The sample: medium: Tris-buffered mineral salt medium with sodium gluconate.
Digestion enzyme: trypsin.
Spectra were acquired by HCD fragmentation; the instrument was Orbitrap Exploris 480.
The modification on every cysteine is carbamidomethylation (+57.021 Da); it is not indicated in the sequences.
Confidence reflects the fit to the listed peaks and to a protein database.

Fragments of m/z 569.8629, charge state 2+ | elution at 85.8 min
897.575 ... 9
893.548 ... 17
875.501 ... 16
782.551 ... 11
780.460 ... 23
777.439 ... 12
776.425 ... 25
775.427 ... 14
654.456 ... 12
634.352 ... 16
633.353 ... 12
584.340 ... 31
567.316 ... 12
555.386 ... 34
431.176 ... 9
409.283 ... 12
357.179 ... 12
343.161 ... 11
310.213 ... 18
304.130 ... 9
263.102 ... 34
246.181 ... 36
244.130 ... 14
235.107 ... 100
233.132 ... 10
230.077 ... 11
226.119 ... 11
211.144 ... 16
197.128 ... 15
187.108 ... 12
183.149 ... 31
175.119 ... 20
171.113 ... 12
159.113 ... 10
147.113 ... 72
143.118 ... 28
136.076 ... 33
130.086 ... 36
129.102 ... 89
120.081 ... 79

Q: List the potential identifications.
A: AGLDKVPVLVK
Match confidence: 99%

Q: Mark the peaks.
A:
  129.10 y1-H2O
  147.11 y1
  130.09 y1-NH3
  246.18 y2
  555.39 y5
  584.34 b6
  780.46 b8
  310.21 internal PVL
  893.55 b9
  654.46 y6
  409.28 internal VPVL
  567.32 b6-NH3
  357.18 b4
  782.55 y7
  897.58 y8

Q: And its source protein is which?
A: Exonuclease involved in chromosome partitioning ParB (parB, Q1LHK1), residues 102 to 112.

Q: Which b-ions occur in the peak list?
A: b4, b6, b8 and b9.

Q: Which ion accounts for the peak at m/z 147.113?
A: mz=147.113; ion=y1; description=the last residue (K), charge 1+